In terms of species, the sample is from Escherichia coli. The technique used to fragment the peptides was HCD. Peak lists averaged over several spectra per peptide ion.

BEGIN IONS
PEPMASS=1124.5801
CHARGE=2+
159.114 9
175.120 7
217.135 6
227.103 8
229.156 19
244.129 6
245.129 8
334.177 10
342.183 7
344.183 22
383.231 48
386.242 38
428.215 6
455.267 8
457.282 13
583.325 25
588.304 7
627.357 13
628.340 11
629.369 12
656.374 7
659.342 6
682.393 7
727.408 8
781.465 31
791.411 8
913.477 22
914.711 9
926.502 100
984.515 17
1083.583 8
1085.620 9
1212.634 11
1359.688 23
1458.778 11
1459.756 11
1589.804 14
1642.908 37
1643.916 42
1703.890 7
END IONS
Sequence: VSTGSLIMVF(deam)EVAGEAGAAAPAAK
Reliability: strong
Modified residues: deamidation on F10 | Molecular formula: C99H162N24O33S | Backbone bonds with an ion: 10 of 23 | Taxon: Escherichia coli | Residues the ladder does not order: V1-L6, I7-M8, V9-F10, G14-E15, G17-A19, P21-K24
Peak assignments:
* 386.242 = y4
* 913.477 = y11
* 984.515 = y12
* 457.282 = y5
* 1212.634 = y14
* 1459.756 = y16
* 159.114 = a2
* 1083.583 = y13
* 727.408 = y9
* 656.374 = y8
* 1703.890 = y18